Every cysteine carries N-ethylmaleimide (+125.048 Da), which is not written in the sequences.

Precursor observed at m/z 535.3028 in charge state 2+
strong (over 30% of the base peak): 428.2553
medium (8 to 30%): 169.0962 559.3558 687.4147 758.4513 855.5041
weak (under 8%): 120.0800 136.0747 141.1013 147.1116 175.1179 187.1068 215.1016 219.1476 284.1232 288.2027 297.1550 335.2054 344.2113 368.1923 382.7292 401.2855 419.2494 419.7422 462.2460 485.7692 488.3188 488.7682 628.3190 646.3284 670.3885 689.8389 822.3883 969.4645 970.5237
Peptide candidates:
1. VDPAQASILR, 0.99
Modified residues: none
Formula: C46H80N14O15
Error: -1.6 ppm
Matched intensity: 90%
Marked peaks:
ion	m/z
internal PA-CO	141.1013
internal PA	169.0962
y1	175.1179
a2	187.1068
b2	215.1016
internal DPA	284.1232
y2	288.2027
internal PAQ	297.1550
y6-H2O²⁺	335.2054
y6²⁺	344.2113
internal PAQA	368.1923
y3	401.2855
y8-H2O²⁺	419.2494
y8-NH3²⁺	419.7422
y8²⁺	428.2553
y9²⁺	485.7692
y4	488.3188
y5	559.3558
y6-NH3	670.3885
y6	687.4147
y7	758.4513
y8	855.5041
y9	970.5237

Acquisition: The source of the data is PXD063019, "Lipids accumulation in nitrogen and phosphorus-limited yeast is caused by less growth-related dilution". Species listed for the study: Yarrowia lipolytica and Rhodotorula toruloides. Experimental condition: strain: IFO0880; material: cells; method: label-free data-dependent acquisition, Orbitrap Fusion Lumos. Digest: trypsin. Acquired with HCD fragmentation.